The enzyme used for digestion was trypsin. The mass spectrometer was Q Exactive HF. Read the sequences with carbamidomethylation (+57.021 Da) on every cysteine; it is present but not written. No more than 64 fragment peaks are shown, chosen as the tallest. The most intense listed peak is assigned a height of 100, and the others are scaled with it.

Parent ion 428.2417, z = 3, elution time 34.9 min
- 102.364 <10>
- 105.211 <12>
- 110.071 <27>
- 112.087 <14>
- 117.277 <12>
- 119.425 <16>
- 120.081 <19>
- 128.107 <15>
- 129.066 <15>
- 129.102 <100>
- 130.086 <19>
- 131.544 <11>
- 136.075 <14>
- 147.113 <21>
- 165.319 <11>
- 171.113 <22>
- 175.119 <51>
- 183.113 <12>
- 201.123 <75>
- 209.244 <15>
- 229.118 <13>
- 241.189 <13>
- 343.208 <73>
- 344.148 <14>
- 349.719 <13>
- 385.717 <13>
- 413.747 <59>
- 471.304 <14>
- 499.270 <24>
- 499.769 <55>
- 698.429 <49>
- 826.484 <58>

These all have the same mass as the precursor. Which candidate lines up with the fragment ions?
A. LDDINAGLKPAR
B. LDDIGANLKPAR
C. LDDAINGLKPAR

B, namely LDDIGANLKPAR. A count of matched b and y ions gives 7 for A, 9 for B and 5 for C.

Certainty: near certain
Peak identities: 112.087: imm R-NH3, 129.066: internal GA, 171.113: internal IG, 175.119: y1+, 201.123: a2+, 229.118: b2+, 343.208: y3+, 344.148: b3+, 349.719: y6++, 413.747: y8++, 471.304: y4+, 698.429: y6+, 826.484: y8+